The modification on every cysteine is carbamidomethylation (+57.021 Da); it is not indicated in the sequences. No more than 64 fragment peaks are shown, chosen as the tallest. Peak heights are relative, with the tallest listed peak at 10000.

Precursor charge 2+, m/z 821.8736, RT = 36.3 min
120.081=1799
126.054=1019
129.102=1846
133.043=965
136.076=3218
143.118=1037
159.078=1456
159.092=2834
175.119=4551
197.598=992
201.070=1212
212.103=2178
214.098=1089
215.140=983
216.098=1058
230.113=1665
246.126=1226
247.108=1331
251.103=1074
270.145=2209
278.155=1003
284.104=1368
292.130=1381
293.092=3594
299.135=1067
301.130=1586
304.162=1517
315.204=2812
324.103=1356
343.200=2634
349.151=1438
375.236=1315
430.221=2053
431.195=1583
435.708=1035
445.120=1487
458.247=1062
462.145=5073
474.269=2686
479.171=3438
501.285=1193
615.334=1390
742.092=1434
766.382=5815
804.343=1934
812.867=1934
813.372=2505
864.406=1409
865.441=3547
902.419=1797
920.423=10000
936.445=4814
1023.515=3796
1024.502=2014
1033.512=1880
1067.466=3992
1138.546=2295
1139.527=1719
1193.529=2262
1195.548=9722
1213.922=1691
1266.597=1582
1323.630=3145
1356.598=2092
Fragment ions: 1195.55 (y11), 766.38 (y6), 175.12 (y1), 1023.52 (y9), 865.44 (y7), 136.08 (immonium Y), 1323.63 (y13), 474.27 (y4), 813.37 (precursor-NH3(2+)), 1138.55 (y10), 212.10 (TGA-H2O internal), 812.87 (precursor-H2O(2+)), 230.11 (TGA internal), 1266.60 (y12), 304.16 (y2), 292.13 (a3), 201.07 (b2-H2O)
Rank 1: MSTGAGDSAVYEAVER 0.99
Molecular formula: C67H107N19O27S; Theoretical neutral mass: 1641.7305 Da; Matched intensity: 36%; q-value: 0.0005; Precursor neutral mass: 1641.733 Da

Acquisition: The proteins were cleaved with trypsin. The data were collected using HCD fragmentation.